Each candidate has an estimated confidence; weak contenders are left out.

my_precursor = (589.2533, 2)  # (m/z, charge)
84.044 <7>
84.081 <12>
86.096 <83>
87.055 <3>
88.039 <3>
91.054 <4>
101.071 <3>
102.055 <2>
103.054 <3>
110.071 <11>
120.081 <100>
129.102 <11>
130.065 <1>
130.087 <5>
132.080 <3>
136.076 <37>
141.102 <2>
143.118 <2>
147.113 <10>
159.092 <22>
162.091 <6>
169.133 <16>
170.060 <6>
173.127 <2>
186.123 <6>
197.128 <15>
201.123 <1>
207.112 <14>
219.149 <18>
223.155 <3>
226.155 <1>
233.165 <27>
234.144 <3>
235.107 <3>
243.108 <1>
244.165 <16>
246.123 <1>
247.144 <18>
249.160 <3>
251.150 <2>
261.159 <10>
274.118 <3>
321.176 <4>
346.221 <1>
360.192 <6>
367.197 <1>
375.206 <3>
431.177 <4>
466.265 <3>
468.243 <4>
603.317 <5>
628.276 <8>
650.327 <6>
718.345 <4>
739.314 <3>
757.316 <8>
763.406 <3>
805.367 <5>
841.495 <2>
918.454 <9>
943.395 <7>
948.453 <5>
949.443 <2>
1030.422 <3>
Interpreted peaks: 147.113 = y1 +K, 234.144 = y2 +S, 321.176 = y3 +S, 468.243 = y4 +F, 628.276 = y5 +C[Carbamidomethyl], 757.316 = y6 +E, 943.395 = y7 +W, 1030.422 = y8 +S, 235.107 = b2 +FS, 129.102 = y1-H2O, 130.087 = y1-NH3, 207.112 = a2, 84.044 = imm. E-H2O, 84.081 = imm. K-NH3, 102.055 = imm. E, 120.081 = imm. F, 159.092 = imm. W
Proposed peptide: FSWEC[Carbamidomethyl]FSSK
Match confidence: 99%
Modifications: carbamidomethylation on C5
Elemental formula: C54H72N12O16S
Theoretical neutral mass: 1176.4910 Da
Bonds covered: 8 of 8
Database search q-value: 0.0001
Precursor neutral mass: 1176.492 Da
Order not shown by the fragments: none

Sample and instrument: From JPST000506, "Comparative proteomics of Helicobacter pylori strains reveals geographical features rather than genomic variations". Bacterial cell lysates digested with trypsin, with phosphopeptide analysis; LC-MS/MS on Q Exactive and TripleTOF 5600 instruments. Conditions of this sample: organism: Helicobacter pylori. Proteolysis was carried out with trypsin.